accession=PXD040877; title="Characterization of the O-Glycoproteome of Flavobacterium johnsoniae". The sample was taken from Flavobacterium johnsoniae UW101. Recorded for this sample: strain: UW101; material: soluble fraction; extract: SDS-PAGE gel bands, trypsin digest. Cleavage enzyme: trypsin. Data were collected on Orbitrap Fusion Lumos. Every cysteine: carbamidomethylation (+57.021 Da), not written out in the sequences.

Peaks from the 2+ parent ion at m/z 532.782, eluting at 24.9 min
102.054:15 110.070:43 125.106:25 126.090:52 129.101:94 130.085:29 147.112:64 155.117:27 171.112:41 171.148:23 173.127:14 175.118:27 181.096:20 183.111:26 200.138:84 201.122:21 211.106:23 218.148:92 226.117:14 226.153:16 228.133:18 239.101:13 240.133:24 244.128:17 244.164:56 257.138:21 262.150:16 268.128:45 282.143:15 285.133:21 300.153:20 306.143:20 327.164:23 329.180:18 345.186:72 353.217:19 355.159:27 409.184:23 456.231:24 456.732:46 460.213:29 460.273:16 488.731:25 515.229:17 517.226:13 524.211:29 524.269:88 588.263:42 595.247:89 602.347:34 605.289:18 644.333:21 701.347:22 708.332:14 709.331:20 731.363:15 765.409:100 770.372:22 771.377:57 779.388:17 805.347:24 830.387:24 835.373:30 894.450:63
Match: [Acetyl]-KEYAALEAK
Match probability: 90%
Modifications: acetylation on the N-terminus
Elemental formula: C48H77N11O16
Monoisotopic mass: 1063.5550 Da
Share of listed intensity explained: 44%
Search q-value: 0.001
Source protein: OmpA/MotB domain protein (Fjoh_2921, A5FFS2)
Protein positions: 21-29
Protein's organism: Flavobacterium johnsoniae
Observed mass: 1063.549 Da
Labelled peaks:
102.05 imm E
129.10 y1-18
130.09 y1-17
147.11 y1
171.11 b1
200.14 y2-18
201.12 y2-17
218.15 y2
282.14 b2-18
300.15 b2
306.14 internal-YAA
329.18 y3-18
460.27 y4
517.23 b4-17
524.27 prec-17^2+
588.26 b5-17
602.35 y6
605.29 b5
701.35 b6-17
765.41 y7
830.39 b7-17
894.45 y8